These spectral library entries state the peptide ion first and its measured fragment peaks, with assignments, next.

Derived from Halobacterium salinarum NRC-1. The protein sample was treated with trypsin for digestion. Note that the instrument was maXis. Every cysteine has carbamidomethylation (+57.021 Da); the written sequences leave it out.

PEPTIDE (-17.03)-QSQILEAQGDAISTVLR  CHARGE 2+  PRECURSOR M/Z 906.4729
270.135[116] 296.156[83] 306.641[105] 309.117[288](b3-H2O)
327.128[1000](b3) 412.214[380] 422.200[81](b4-H2O) 427.155[80]
427.257[102](ILEA internal) 440.212[779](b4) 442.229[86](LEAQ internal) 457.847[79]
458.241[88] 478.171[82] 484.274[100](QILE internal) 488.319[105](y4)
526.251[129] 549.205[90] 553.297[881](b5) 575.347[761](y5)
597.166[91] 646.782[83] 659.347[88] 682.340[507](b6)
688.436[167](y6) 703.478[88] 716.254[133] 725.409[163]
731.275[90] 753.375[296](b7) 756.771[104] 760.474[93]
775.532[147] 788.429[80] 813.881[113] 828.449[116]
853.363[109] 872.897[124] 874.500[158](y8) 881.425[118](b8)
904.036[91] 913.495[124](y9-H2O) 931.521[971](y9) 1036.473[149](b10-NH3)
1041.563[106](y10-H2O) 1059.572[451](y10) 1113.592[233](y11-NH3) 1125.514[79]
1130.607[803](y11) 1132.617[148] 1238.601[110] 1242.639[105](y12-NH3)
1259.652[451](y12) 1261.668[312] 1269.600[95] 1275.651[94]
1335.575[86] 1364.738[136] 1372.742[270](y13) 1467.821[95](y14-H2O)
1505.536[120] 1507.752[109](b15-NH3) 1608.660[119] 1795.937[192]
Confidence in the match: high